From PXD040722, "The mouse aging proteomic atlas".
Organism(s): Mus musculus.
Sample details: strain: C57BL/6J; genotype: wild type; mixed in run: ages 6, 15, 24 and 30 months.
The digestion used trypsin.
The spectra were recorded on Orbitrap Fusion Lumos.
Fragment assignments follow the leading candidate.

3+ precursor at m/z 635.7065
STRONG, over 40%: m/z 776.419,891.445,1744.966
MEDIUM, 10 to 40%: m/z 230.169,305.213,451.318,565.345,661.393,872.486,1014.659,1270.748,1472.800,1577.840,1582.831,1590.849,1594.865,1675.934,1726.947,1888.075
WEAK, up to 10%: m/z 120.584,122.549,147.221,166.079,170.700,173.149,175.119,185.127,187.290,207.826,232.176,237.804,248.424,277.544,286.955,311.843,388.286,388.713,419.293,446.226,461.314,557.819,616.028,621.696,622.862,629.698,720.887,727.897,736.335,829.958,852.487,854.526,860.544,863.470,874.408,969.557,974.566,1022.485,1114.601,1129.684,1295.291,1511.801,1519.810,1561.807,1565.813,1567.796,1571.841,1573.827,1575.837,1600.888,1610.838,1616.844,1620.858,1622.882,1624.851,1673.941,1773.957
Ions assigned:
m/z 451.318: y1
m/z 1014.659: y3
m/z 1129.684: y4
m/z 565.345: y4²⁺
m/z 622.862: y5²⁺
m/z 461.314: b1
m/z 661.393: b3
m/z 776.419: b4
m/z 388.713: b4²⁺
m/z 891.445: b5
m/z 446.226: b5²⁺
m/z 1022.485: b6
m/z 727.897: b7²⁺
m/z 629.698: prec-H2O³⁺
m/z 305.213: tag ion
Sequence: [TMTpro]-RAEDDMK[TMTpro]K[TMTpro] (0.99)
Monoisotopic mass: 1904.0971 Da
Mass error: +0.3 ppm
Matched intensity: 28%
Backbone bonds with an ion: 6 of 7
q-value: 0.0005
From protein: Troponin T, fast skeletal muscle (Tnnt3, Q9QZ47)
Position in protein: 150-157
Measured neutral mass: 1904.098 Da
Residues the ladder does not order: A2-E3